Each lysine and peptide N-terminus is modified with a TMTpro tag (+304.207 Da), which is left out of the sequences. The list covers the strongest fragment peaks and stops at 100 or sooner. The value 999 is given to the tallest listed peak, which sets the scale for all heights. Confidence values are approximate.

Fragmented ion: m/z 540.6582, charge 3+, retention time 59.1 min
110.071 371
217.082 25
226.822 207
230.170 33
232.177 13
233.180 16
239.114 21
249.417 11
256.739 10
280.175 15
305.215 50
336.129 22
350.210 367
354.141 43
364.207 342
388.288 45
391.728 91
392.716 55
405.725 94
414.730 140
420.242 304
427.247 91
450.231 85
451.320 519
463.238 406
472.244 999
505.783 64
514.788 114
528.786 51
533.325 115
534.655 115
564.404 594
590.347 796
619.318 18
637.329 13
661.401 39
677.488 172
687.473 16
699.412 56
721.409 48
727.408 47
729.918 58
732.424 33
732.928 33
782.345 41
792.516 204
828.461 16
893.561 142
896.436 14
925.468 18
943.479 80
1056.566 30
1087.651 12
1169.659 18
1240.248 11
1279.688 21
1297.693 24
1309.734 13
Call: DLGHTDILK
Confidence in the match: 99%
Modifications: only the fixed ones | Calculated mass: 1618.9540 Da | Bonds covered: 8 of 8 | From protein: Pyridoxal phosphate biosynthetic protein (pdxA, Q3V7R5) | Location: 120-128 | Precursor neutral mass: 1618.953 Da | Stretches of unproven order: none
Fragment assignments: H immonium 110.071; internal-TD 217.082; internal-HT 239.114; intact tag 305.215; internal-HTD-H2O 336.129; internal-HTD 354.141; b4++ 364.207; b5-H2O++ 405.725; b5++ 414.730; b1 420.242; y1 451.320; b6-H2O++ 463.238; b6++ 472.244; b7++ 528.786; b2 533.325; prec-H2O+++ 534.655; y2 564.404; b3 590.347; y3 677.488; a4 699.412; b4 727.408; y4 792.516; b5 828.461; y5 893.561; b6-H2O 925.468; b6 943.479; b7 1056.566; y7 1087.651; b8 1169.659

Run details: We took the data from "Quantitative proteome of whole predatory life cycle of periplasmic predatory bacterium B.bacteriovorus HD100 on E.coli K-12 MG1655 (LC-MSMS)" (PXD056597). The sample is from Bdellovibrio bacteriovorus HD100. The proteins underwent trypsin digestion. Recorded on Orbitrap Fusion Lumos.